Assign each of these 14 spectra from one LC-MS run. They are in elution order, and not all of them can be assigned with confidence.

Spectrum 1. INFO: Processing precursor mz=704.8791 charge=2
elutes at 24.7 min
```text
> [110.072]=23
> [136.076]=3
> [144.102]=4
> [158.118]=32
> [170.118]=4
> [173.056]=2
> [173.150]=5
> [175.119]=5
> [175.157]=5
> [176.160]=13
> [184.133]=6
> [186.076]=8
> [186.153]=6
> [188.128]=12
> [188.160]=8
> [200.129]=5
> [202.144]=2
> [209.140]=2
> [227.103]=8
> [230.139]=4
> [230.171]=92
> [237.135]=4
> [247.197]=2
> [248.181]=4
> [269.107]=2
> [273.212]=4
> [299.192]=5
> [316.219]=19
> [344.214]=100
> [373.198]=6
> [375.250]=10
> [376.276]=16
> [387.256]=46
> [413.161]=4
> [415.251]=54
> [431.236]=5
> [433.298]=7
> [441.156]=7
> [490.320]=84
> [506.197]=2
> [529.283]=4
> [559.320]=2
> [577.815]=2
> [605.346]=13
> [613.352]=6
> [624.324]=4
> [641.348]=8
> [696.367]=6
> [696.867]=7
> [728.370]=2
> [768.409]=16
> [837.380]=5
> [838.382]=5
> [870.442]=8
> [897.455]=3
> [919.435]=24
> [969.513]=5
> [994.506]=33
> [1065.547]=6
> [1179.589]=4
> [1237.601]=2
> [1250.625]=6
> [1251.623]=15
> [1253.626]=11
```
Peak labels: 376.276: y1 | 433.298: y2 | 490.320: y3 | 605.346: y4 | 768.409: y5 | 897.455: y6 | 994.506: y7 | 1065.547: y8 | 344.214: b1 | 415.251: b2 | 641.348: b4 | 919.435: b6 | 624.324: b4-NH3 | 316.219: a1 | 387.256: a2 | 613.352: a4 | 696.367: prec-NH3^2+ | 173.056: internal DG | 227.103: internal PE | 136.076: immonium Y | 230.171: tag ion | 696.867: prec-NH3^2+ isotope
Top candidate: [+229.1629]-NAPEYDGGK[+229.1629] (99%)
Error: +2.6 ppm
Matched intensity: 67%
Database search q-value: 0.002
Source protein: Titin (Ttn, A2ASS6)

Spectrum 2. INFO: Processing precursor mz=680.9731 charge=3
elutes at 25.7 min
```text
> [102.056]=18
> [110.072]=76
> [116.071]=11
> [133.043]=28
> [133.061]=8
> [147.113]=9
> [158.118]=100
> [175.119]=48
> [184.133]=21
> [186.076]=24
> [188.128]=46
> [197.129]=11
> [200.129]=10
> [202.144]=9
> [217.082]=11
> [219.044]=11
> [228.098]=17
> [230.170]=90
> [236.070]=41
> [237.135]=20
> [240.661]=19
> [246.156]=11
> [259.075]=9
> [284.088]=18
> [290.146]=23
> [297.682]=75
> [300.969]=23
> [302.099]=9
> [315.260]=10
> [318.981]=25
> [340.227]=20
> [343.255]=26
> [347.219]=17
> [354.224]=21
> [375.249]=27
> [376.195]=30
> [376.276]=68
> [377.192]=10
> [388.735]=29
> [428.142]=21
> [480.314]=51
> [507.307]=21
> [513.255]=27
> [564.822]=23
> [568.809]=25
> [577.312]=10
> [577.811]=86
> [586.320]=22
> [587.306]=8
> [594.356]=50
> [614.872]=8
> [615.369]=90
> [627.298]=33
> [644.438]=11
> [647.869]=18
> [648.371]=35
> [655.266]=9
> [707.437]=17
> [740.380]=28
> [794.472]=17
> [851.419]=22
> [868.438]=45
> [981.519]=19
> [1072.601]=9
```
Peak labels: -
Top candidate: no reliable match

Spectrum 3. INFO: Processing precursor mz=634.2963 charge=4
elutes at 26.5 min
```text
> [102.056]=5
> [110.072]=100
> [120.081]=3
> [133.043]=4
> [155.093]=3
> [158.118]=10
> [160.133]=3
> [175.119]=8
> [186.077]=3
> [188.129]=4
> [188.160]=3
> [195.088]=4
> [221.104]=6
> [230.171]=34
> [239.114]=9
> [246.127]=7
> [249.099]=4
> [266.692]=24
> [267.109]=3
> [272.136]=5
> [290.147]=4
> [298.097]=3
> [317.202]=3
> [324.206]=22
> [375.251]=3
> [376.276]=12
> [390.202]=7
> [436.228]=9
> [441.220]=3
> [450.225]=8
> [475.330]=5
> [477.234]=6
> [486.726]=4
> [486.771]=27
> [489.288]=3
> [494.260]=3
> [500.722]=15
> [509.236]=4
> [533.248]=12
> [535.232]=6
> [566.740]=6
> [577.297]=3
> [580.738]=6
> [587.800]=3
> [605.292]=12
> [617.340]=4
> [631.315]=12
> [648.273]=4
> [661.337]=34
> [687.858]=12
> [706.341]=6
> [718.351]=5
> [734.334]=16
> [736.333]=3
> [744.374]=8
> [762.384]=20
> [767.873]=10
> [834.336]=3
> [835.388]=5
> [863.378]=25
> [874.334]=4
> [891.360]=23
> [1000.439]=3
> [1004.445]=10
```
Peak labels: 376.276: y1 | 266.692: y2^2+ | 324.206: y3^2+ | 486.771: y6^2+ | 587.800: y8^2+ | 631.315: y9^2+ | 687.858: y10^2+ | 767.873: y11^2+ | 390.202: b1 | 477.234: b2 | 605.292: b3 | 734.334: b4 | 863.378: b5 | 1000.439: b6 | 500.722: b6^2+ | 580.738: b7^2+ | 577.297: a3 | 706.341: a4 | 835.388: a5 | 239.114: internal EH-CO | 249.099: internal EH-H2O | 267.109: internal EH | 272.136: internal DR | 298.097: internal HC[+57.0215] | 102.056: immonium E | 110.072: immonium H | 133.043: immonium C(cam) | 230.171: tag ion
Top candidate: [+229.1629]-C[+57.0215]SQEEHC[+57.0215]LSSDLD[-18.0106]DDRK[+229.1629] (40%); else [+229.1629]-C[+57.0215]SQEEHC[+57.0215]LSSDLDD[-18.0106]DRK[+229.1629] (40%)
Too few site-determining ions to place the modification firmly.

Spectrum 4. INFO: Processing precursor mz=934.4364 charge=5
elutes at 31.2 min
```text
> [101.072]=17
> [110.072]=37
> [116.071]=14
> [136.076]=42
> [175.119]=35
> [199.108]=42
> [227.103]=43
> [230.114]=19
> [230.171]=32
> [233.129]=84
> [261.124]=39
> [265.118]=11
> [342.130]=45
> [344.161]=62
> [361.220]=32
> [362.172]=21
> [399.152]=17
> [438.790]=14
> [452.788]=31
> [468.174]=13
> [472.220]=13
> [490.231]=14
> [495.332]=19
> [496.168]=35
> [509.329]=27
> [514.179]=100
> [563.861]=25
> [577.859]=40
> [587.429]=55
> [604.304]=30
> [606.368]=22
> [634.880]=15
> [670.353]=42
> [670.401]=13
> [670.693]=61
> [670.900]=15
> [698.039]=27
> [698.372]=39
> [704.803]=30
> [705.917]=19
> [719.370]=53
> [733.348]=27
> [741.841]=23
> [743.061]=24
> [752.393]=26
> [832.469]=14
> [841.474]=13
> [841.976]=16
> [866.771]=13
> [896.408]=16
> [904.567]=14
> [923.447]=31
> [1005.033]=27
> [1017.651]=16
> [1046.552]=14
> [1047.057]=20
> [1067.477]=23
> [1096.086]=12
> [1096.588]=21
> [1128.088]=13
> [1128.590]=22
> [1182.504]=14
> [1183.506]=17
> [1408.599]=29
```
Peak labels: 175.119: y1 | 361.220: y3 | 604.304: y5 | 733.348: y6 | 896.408: y7 | 1067.477: y9 | 1182.504: y10 | 1408.599: y12 | 704.803: y12^2+ | 587.429: b1 | 904.567: b4 | 452.788: b4^2+ | 1017.651: b5 | 509.329: b5^2+ | 577.859: b6^2+ | 606.368: b7^2+ | 634.880: b8^2+ | 670.401: b9^2+ | 705.917: b10^2+ | 1005.033: b16^2+ | 670.353: b16^3+ | 719.370: b17^3+ | 1128.088: b18^2+ | 752.393: b18^3+ | 923.447: b23^3+ | 841.474: b13-H2O^2+ | 841.976: b13-NH3^2+ | 199.108: internal PE-CO | 227.103: internal PE | 230.114: internal TQ | 233.129: internal PY-CO | 261.124: internal PY | 265.118: internal YT | 342.130: internal PED | 344.161: internal PYT-H2O | 362.172: internal PYT | 399.152: internal PEDG | 490.231: internal PYTQ | 514.179: internal PEDGD | 101.072: immonium Q | 110.072: immonium H | 136.076: immonium Y | 230.171: tag ion | 670.693: b16^3+ isotope | 670.900: b9^2+ isotope | 1128.590: b18^2+ isotope | 1183.506: y10 isotope
Top candidate: [+229.1629]-K[+229.1629]PGYIHGGAASTTHGDM[+15.9949]VPEDGDPYTQPEDGNYENESVR selected as M+3 (65%); else [+229.1629]-K[+229.1629]PGYIHGGAASTTHGDM[+15.9949]VPEDGDPYTQ[+0.9840]PEDGNYENESVR selected as M+2 (25%)
Either deamidation, or the instrument picked a heavier isotope.
Source protein: Dystrobrevin alpha (Dtna, Q9D2N4)

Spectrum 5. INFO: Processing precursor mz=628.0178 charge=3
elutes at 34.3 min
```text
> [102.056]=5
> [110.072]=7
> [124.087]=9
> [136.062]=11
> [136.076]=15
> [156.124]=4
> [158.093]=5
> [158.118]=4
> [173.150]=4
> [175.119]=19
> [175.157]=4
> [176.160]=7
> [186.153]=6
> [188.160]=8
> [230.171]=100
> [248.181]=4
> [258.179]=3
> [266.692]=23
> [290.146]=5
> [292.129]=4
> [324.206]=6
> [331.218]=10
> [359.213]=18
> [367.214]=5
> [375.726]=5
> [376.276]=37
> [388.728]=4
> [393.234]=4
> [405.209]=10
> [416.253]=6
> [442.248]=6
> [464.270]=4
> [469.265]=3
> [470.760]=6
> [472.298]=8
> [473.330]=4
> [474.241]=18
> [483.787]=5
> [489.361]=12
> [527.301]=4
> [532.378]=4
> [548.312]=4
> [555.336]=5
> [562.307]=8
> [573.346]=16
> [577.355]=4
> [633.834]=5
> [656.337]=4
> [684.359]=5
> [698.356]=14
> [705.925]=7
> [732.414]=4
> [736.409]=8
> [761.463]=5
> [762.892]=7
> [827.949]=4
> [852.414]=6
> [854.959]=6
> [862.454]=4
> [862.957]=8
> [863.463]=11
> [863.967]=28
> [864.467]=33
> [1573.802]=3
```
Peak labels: 376.276: y1 | 532.378: y2 | 266.692: y2^2+ | 324.206: y3^2+ | 388.728: y4^2+ | 359.213: b1 | 472.298: b2 | 573.346: b3 | 736.409: b4 | 864.467: b5 | 258.179: y2-NH3^2+ | 555.336: b3-H2O | 331.218: a1 | 102.056: immonium E | 136.076: immonium Y | 230.171: tag ion
Top candidate: [+229.1629]-ELTYQLEEDRK[+229.1629] (75%)

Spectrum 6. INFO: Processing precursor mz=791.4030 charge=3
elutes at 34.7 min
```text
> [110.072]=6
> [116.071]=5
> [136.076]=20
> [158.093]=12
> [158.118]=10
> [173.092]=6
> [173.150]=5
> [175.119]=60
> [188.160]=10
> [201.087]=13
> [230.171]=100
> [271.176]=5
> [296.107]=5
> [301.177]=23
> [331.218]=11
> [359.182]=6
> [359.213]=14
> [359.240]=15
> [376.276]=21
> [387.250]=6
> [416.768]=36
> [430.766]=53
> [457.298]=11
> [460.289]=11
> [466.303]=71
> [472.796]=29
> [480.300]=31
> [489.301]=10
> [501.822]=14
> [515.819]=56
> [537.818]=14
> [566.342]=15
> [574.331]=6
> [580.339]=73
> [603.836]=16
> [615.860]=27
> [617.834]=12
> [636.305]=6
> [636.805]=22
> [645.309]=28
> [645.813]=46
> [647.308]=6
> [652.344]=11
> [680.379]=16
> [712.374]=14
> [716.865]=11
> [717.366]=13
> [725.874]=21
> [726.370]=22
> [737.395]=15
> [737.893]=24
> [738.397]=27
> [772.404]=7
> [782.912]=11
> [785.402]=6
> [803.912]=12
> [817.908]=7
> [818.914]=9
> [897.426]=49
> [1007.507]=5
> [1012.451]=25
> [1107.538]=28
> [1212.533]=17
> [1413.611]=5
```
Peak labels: 175.119: y1 | 359.240: y3 | 460.289: y4 | 574.331: y5 | 737.395: y6 | 897.426: y7 | 1012.451: y8 | 1212.533: y10 | 359.213: b1 | 387.250: b3^2+ | 430.766: b4^2+ | 480.300: b5^2+ | 515.819: b6^2+ | 580.339: b7^2+ | 615.860: b8^2+ | 680.379: b9^2+ | 737.893: b10^2+ | 817.908: b11^2+ | 158.093: y1-NH3 | 271.176: y2-NH3 | 331.218: a1 | 785.402: prec-NH3^3+ | 173.092: internal TA | 201.087: internal AE | 136.076: immonium Y | 230.171: tag ion | 738.397: b10^2+ isotope
Top candidate: [+229.1629]-EK[+229.1629]GSVAEAEDC[+57.0215]YNTALR selected as M+1 (99%)
Matched intensity: 54%
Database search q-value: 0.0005
Source protein: UDP-N-acetylglucosamine--peptide N-acetylglucosaminyltransferase 110 kDa subunit (Ogt, Q8CGY8)

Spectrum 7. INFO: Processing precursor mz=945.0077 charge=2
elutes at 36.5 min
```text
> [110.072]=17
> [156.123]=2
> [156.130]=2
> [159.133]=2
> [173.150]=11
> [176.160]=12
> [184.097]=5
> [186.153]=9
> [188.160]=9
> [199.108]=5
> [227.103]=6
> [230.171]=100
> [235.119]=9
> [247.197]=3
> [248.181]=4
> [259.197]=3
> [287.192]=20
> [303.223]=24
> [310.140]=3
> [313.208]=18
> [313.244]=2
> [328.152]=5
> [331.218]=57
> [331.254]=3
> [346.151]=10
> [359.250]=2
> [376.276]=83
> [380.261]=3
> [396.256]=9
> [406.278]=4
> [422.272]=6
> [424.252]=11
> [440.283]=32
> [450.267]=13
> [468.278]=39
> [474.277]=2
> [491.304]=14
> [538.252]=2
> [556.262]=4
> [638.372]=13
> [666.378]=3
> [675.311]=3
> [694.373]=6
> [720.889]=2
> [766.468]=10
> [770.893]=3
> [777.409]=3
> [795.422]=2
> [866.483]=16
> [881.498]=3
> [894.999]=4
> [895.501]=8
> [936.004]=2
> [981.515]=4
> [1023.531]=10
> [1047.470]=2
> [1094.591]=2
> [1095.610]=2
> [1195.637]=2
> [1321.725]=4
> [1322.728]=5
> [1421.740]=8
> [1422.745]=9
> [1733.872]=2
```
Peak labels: 376.276: y1 | 491.304: y2 | 638.372: y3 | 866.483: y4 | 981.515: y5 | 1094.591: y6 | 1195.637: y7 | 1421.740: y9 | 331.218: b1 | 468.278: b2 | 694.373: b4 | 795.422: b5 | 1023.531: b7 | 359.250: y1-NH3 | 474.277: y2-NH3 | 770.893: y10-H2O^2+ | 450.267: b2-H2O | 777.409: b5-H2O | 303.223: a1 | 440.283: a2 | 666.378: a4 | 936.004: prec-H2O^2+ | 199.108: internal PE-CO | 227.103: internal PE | 235.119: internal HP | 310.140: internal PET-H2O | 328.152: internal PET | 556.262: internal PETLD | 110.072: immonium H | 230.171: tag ion | 1422.745: y9 isotope
Top candidate: [+229.1629]-THPETLDK[+100.0160]FDK[+229.1629] (90%)
Error: +1.3 ppm
Matched intensity: 72%
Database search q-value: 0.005
Source protein: Myoglobin (Mb, P04247)

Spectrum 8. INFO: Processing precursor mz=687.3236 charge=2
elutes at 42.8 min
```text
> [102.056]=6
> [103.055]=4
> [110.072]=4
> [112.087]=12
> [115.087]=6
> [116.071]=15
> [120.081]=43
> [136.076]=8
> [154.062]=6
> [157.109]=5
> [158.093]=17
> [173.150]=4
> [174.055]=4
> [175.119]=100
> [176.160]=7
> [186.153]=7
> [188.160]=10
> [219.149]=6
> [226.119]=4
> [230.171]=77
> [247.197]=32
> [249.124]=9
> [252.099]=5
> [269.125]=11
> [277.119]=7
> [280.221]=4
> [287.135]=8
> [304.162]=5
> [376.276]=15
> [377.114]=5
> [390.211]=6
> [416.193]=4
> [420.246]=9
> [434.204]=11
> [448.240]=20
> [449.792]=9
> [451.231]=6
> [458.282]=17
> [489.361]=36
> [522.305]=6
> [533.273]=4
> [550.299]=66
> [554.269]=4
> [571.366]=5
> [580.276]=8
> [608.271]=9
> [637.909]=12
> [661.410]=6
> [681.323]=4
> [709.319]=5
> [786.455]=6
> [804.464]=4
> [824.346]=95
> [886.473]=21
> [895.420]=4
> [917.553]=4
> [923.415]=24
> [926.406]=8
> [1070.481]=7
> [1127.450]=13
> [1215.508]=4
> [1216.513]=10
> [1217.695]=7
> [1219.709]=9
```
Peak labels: 175.119: y1 | 304.162: y2 | 451.231: y3 | 550.299: y4 | 926.406: y7 | 448.240: b1 | 608.271: b2 | 709.319: b3 | 824.346: b4 | 923.415: b5 | 1070.481: b6 | 157.109: y1-H2O | 158.093: y1-NH3 | 287.135: y2-NH3 | 434.204: y3-NH3 | 533.273: y4-NH3 | 420.246: a1 | 580.276: a2 | 681.323: a3 | 895.420: a5 | 249.124: internal FE-CO | 277.119: internal FE | 377.114: internal C[+57.0215]TD | 102.056: immonium E | 112.087: immonium R-NH3 | 120.081: immonium F | 230.171: tag ion
Top candidate: [+229.1629]-W[+31.9898]C[+57.0215]TDVFER (90%)
Error: +3.1 ppm
Matched intensity: 63%
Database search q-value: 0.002
Source protein: Heat shock 70 kDa protein 12B (Hspa12b, Q9CZJ2)

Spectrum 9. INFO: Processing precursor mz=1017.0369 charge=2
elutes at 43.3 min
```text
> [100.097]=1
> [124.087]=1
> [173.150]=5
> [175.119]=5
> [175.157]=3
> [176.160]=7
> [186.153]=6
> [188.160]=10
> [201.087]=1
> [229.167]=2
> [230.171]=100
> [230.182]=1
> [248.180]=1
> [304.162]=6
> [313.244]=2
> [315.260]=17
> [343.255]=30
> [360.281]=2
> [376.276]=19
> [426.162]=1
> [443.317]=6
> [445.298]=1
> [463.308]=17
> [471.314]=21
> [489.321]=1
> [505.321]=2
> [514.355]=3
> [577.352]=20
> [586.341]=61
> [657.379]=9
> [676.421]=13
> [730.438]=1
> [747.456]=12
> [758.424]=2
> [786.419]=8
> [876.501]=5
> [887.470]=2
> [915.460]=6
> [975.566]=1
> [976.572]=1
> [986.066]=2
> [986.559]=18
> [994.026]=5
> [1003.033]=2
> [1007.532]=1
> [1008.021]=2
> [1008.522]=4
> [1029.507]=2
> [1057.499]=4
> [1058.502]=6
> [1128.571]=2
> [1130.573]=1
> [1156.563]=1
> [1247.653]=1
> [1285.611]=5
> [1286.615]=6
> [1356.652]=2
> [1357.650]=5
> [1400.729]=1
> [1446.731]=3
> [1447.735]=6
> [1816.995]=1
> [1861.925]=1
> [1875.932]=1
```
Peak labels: -
Top candidate: no reliable match

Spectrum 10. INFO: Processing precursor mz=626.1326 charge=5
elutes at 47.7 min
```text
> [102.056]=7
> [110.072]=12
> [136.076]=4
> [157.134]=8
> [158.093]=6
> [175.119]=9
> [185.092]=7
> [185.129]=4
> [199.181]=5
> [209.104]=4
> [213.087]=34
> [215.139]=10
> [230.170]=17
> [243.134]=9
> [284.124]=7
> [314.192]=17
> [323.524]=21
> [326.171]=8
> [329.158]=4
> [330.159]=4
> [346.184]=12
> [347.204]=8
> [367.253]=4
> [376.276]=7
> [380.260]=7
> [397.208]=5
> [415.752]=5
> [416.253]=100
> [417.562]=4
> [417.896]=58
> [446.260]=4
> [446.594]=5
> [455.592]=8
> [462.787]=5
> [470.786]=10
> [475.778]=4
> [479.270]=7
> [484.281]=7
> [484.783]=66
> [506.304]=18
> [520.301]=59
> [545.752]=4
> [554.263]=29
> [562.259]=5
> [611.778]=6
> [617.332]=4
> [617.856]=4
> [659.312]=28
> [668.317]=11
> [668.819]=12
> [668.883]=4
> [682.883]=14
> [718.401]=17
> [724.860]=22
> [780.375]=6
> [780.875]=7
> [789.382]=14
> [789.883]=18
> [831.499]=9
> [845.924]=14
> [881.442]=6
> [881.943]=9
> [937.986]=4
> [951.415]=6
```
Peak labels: 175.119: y1 | 346.184: y3 | 562.259: y5 | 659.312: y6 | 330.159: y6^2+ | 951.415: y8 | 554.263: y9^2+ | 611.778: y10^2+ | 668.317: y11^2+ | 724.860: y12^2+ | 789.382: y13^2+ | 845.924: y14^2+ | 881.442: y15^2+ | 937.986: y16^2+ | 831.499: b3 | 416.253: b3^2+ | 484.783: b4^2+ | 323.524: b4^3+ | 520.301: b5^2+ | 347.204: b5^3+ | 417.896: b7^3+ | 682.883: b8^2+ | 455.592: b8^3+ | 718.401: b9^2+ | 479.270: b9^3+ | 158.093: y1-NH3 | 329.158: y3-NH3 | 545.752: y9-NH3^2+ | 780.375: y13-H2O^2+ | 780.875: y13-NH3^2+ | 475.778: b4-H2O^2+ | 617.332: b7-H2O^2+ | 157.134: internal LA-CO | 185.092: internal PS | 185.129: internal LA | 209.104: internal HA | 213.087: internal PD | 215.139: internal LE-CO | 243.134: internal LE | 284.124: internal APD | 326.171: internal PDL | 397.208: internal APDL | 102.056: immonium E | 110.072: immonium H | 136.076: immonium Y | 230.170: tag ion | 668.819: y11^2+ isotope | 789.883: y13^2+ isotope | 881.943: y15^2+ isotope
Top candidate: [+229.1629]-EK[+229.1629]DHAPDLALELIDRYEPSENGR selected as M+1 (99%)
Matched intensity: 88%
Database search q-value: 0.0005
Source protein: 1-phosphatidylinositol 4,5-bisphosphate phosphodiesterase delta-4 (Plcd4, Q8K3R3)

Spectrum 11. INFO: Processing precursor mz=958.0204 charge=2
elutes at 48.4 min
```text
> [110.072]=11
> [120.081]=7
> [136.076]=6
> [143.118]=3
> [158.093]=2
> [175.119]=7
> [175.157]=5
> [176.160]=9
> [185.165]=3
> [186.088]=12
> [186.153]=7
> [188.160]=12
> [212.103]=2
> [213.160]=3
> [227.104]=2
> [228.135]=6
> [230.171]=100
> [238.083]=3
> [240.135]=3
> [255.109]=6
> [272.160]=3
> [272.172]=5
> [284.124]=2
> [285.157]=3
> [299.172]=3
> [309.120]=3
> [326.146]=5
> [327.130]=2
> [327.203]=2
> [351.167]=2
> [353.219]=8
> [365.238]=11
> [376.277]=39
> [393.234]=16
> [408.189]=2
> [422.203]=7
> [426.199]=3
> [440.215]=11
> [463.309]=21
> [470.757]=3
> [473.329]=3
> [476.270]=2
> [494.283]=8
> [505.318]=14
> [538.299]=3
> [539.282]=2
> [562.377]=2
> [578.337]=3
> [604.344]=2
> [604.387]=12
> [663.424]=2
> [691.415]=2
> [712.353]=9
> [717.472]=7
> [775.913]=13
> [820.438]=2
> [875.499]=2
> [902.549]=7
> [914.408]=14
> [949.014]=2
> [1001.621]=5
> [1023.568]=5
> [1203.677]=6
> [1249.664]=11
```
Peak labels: 376.277: y1 | 505.318: y2 | 604.387: y3 | 717.472: y4 | 902.549: y6 | 1001.621: y7 | 1203.677: y9 | 393.234: b1 | 494.283: b2 | 712.353: b3 | 914.408: b5 | 476.270: b2-H2O | 365.238: a1 | 949.014: prec-H2O^2+ | 285.157: internal VGQ | 299.172: internal GQL | 136.076: immonium Y | 230.171: tag ion
Top candidate: [+229.1629]-YTW[+31.9898]SDVGQLVEK[+229.1629] (90%)
Error: +6.4 ppm
Matched intensity: 53%
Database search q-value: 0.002
Source protein: Glycogen debranching enzyme (Agl, F8VPN4)

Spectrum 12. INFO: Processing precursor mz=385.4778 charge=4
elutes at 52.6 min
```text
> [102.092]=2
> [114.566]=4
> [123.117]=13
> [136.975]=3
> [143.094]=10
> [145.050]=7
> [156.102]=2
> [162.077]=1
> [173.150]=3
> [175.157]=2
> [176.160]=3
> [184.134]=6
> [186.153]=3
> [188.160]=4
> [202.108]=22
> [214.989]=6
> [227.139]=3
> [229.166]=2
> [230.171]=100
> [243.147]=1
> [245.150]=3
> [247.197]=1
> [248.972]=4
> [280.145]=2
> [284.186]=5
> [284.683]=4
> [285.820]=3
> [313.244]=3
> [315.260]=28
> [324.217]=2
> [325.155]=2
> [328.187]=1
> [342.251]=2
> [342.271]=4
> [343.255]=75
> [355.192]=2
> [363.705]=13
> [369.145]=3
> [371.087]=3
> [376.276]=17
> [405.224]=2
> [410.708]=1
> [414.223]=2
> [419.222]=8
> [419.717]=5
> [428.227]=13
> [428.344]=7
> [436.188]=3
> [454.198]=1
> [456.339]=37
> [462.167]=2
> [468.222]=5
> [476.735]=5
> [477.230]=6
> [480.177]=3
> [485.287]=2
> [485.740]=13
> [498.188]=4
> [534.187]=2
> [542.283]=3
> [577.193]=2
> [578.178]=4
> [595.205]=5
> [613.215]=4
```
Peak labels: -
Top candidate: no reliable match

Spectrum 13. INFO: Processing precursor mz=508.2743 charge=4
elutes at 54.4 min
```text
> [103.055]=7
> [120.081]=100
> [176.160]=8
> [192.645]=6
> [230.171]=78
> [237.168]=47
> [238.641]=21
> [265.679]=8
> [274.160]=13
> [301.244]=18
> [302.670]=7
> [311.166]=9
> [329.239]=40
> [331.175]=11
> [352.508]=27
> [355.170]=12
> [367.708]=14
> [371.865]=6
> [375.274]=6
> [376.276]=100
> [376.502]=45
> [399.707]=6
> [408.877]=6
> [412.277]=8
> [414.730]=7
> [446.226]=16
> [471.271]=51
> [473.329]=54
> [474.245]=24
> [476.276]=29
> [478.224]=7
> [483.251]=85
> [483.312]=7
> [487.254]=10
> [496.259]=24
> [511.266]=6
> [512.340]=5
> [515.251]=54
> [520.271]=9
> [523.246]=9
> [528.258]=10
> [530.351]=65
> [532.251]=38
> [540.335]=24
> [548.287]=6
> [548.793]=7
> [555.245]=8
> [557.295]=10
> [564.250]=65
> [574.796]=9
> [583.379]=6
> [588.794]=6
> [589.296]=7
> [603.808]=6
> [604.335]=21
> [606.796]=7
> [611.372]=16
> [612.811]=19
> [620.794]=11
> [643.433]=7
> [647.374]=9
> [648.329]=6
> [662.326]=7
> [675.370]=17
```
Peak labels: -
Top candidate: no peptide assigned

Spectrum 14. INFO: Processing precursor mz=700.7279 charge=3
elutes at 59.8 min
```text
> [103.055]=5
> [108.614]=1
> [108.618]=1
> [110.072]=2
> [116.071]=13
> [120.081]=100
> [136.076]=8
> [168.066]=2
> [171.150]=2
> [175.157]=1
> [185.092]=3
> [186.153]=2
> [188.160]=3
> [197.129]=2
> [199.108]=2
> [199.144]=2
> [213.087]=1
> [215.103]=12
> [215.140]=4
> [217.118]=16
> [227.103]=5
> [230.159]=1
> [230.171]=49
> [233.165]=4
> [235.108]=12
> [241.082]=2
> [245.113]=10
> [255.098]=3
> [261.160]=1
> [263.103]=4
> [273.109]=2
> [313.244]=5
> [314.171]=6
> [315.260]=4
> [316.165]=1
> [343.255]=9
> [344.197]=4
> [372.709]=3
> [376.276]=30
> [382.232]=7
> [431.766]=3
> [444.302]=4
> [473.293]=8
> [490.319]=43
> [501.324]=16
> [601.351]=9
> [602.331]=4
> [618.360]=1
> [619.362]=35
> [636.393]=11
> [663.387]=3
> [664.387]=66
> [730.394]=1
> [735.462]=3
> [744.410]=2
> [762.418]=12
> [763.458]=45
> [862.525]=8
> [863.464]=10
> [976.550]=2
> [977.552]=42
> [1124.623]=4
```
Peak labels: 376.276: y1 | 490.319: y2 | 619.362: y3 | 762.418: y4 | 863.464: y5 | 976.550: y6 | 343.255: b1 | 444.302: b2 | 501.324: b3 | 664.387: b4 | 763.458: b5 | 862.525: b6 | 977.552: b7 | 1124.623: b8 | 473.293: y2-NH3 | 601.351: y3-H2O | 602.331: y3-NH3 | 744.410: y4-H2O | 372.709: y4-H2O^2+ | 315.260: a1 | 636.393: a4 | 735.462: a5 | 171.150: internal VV-CO | 197.129: internal LT-H2O | 199.144: internal VV | 215.103: internal VD | 215.140: internal LT | 217.118: internal TE[+14.0157]-CO | 227.103: internal TE[+14.0157]-H2O | 233.165: internal FL-CO | 235.108: internal DF-CO | 245.113: internal TE[+14.0157] | 255.098: internal E[+14.0157]E-H2O | 261.160: internal FL | 263.103: internal DF | 273.109: internal E[+14.0157]E | 314.171: internal VVD | 120.081: immonium F | 136.076: immonium Y | 230.171: tag ion
Top candidate: [+229.1629]-ITGYVVDFLTE[+14.0157]ENK[+229.1629] (90%)
Error: +3.0 ppm
Matched intensity: 91%
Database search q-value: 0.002
Source protein: Titin (Ttn, A2ASS6)

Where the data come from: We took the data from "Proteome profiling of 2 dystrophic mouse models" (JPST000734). This one is from Mus musculus. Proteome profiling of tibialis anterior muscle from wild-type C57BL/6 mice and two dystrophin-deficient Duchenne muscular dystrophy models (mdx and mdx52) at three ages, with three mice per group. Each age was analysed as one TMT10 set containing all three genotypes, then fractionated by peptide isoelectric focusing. The sample: strain: C57BL/6 background; material: tibialis anterior muscle; health: mixed: healthy and Duchenne muscular dystrophy models; multiplexed genotypes: wild type, mdx, mdx52 (3 mice each); fraction: IEF fraction 42. The sample was digested using trypsin. The measurements used Q Exactive as the mass spectrometer and HCD for fragmentation.